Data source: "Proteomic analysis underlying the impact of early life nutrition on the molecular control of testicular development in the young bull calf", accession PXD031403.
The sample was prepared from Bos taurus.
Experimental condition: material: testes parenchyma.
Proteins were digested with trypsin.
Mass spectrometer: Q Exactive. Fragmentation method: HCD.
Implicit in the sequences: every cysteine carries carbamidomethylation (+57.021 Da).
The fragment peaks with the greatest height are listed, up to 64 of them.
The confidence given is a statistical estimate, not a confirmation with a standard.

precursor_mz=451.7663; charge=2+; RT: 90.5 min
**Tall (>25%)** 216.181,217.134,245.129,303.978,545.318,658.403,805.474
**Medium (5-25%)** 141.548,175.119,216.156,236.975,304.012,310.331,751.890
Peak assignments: 175.119 -> y1 +R, 545.318 -> y4 +WLA, 658.403 -> y5 +L, 805.474 -> y6 +F, 245.129 -> b2 +PF, 217.134 -> a2
Putative peptide: PFLWLAR 0.85 or something unlisted 0.15
Mods: none; Intensity explained: 61%; Measured neutral mass: 901.518 Da; Stretches of unproven order: W4-A6